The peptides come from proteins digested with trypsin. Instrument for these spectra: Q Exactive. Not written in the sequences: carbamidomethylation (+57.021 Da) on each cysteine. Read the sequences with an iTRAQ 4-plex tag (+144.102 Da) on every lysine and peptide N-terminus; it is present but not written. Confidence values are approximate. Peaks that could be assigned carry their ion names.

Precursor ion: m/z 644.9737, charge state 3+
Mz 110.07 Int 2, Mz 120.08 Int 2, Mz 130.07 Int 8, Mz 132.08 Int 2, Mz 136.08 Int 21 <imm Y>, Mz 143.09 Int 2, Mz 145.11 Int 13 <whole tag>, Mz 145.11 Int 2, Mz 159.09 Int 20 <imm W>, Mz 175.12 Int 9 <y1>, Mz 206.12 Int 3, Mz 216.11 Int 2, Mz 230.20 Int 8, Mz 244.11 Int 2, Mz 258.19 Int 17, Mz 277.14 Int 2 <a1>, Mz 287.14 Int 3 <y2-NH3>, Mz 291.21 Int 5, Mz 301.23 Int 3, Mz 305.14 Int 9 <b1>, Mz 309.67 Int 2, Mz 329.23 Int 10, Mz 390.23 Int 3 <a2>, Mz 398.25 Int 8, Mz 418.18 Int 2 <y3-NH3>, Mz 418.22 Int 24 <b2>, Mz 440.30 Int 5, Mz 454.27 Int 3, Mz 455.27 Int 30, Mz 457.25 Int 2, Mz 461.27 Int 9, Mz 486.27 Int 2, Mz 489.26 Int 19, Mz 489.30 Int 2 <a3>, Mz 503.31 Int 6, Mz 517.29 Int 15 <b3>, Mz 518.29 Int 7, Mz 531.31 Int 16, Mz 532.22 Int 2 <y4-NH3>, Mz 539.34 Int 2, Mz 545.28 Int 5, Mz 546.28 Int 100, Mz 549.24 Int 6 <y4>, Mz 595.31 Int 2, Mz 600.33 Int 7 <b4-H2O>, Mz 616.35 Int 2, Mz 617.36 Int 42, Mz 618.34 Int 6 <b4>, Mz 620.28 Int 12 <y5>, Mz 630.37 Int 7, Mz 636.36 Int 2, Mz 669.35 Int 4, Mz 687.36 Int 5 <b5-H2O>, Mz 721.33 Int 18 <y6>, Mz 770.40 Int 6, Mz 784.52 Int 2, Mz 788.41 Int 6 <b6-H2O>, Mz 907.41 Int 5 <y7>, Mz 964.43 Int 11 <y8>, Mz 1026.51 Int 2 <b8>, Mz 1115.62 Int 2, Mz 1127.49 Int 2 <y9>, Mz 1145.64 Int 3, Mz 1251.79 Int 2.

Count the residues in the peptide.
15 residues long.

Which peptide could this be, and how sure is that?
  CIVTSTYGWTANMER	99%

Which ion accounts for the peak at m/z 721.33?
m/z 721.33 is y6: the last 6 residues (TANMER), charge 1+.

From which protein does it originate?
Heat shock protein HSP 90-alpha (Hsp90aa1, P07901), residues 599 to 613 (not unique: other genes encoding it, 1).

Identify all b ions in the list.
b1, b2, b3, b4 and b8.

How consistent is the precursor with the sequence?
The deviation from the calculated m/z of 644.9737 is +0.1 ppm.